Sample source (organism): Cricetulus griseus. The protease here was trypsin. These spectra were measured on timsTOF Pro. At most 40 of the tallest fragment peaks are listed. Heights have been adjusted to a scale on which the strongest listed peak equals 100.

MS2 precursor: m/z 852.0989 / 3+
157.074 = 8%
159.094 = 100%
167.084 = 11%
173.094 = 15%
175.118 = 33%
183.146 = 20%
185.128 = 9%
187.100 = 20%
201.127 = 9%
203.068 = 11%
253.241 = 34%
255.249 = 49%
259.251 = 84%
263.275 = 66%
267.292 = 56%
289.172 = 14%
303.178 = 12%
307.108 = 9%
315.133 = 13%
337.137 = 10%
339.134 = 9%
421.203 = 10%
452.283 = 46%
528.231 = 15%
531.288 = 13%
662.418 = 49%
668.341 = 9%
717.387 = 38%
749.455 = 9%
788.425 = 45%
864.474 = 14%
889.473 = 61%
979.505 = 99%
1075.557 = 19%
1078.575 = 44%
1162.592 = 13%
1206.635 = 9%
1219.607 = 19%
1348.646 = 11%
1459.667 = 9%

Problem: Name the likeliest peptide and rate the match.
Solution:
1. (tmtpro)-FPLSDDVQEGSWTASVLDQR 99%

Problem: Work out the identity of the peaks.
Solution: [(175.118, "y1"), (303.178, "y2"), (531.288, "y4"), (717.387, "y6"), (788.425, "y7"), (889.473, "y8"), (1075.557, "y9"), (1162.592, "y10"), (1219.607, "y11"), (1348.646, "y12"), (452.283, "b1"), (662.418, "b3"), (749.455, "b4"), (864.474, "b5"), (979.505, "b6"), (1078.575, "b7"), (1206.635, "b8"), (1459.667, "y13-NH3"), (173.094, "internal-TA"), (203.068, "internal-SD"), (528.231, "internal-PLSDD"), (159.094, "immonium W")]

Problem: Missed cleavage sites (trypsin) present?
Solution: None.

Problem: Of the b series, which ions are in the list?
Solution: b1, b3, b4, b5, b6, b7 and b8.

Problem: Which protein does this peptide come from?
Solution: Protein-glutamine gamma-glutamyltransferase 2 (Tgm2, G3GXZ0), residues 77 to 96.